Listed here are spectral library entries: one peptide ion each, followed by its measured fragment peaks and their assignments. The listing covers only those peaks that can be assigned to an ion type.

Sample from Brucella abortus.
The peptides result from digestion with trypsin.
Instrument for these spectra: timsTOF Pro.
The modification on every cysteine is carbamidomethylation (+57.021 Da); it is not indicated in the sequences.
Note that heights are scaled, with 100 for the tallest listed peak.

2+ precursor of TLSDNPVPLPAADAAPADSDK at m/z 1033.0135
327.131 [3] int DNP
399.192 [2] b4-H2O
464.200 [1] y4
497.237 [4] int PAADAA
514.221 [10] b5-NH3
531.232 [12] b5
610.293 [4] b6-H2O
611.269 [16] b6-NH3
628.297 [5] b6
632.290 [37] y6
669.820 [4] y14²⁺
703.340 [3] y7
727.363 [48] b7
774.354 [2] y8
824.421 [2] b8
909.507 [3] a9
920.481 [3] b9-NH3
937.499 [11] b9
982.478 [3] y20²⁺
1024.496 [7] parent-NH3²⁺
1128.528 [3] y12
1338.648 [10] y14
1601.843 [2] b17
2065.014 [100] parent
Probability: 99%

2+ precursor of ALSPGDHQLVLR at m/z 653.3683
288.203 [3] y2
383.241 [3] y6²⁺
387.270 [2] y3
460.261 [2] y8-H2O²⁺
469.267 [7] y8²⁺
494.237 [2] int DHQL
500.357 [2] y4
508.790 [2] y9-H2O²⁺
517.791 [93] y9²⁺
552.305 [10] y10-H2O²⁺
552.795 [1] y10-NH3²⁺
561.309 [46] y10²⁺
611.383 [4] y5-NH3
617.853 [3] y11²⁺
628.419 [3] y5
644.860 [6] parent-NH3²⁺
645.365 [6] parent-NH3²⁺+i
765.469 [5] y6
788.368 [2] b8-H2O
880.495 [6] y7
937.508 [1] y8
1034.572 [26] y9
1121.610 [100] y10
1305.725 [61] parent
Probability: 99%

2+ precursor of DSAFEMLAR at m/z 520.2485
246.108 [3] a3
246.153 [5] y2
256.090 [25] b3-H2O
359.239 [9] y3
462.734 [5] y8²⁺
490.280 [54] y4
601.309 [7] y5-H2O
619.322 [100] y5
766.389 [91] y6
794.337 [3] b7
837.428 [36] y7
Probability: 99%

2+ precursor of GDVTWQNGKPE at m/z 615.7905
245.113 [16] y2
272.124 [31] b3
316.149 [11] int DVT
355.159 [18] b4-H2O
373.171 [47] b4
416.195 [20] int TWQ
428.227 [21] int QNGK
429.707 [20] y7²⁺
430.230 [24] y4
493.741 [13] b9²⁺
515.265 [11] int VTWQ
520.769 [15] y9-H2O²⁺
530.236 [18] int TWQN
541.246 [33] b5-H2O
544.271 [45] y5
655.303 [100] y6-NH3
672.332 [93] y6
687.314 [20] b6
840.375 [14] b8-H2O
841.359 [18] b8-NH3
858.409 [83] y7
959.457 [60] y8
Probability: 99%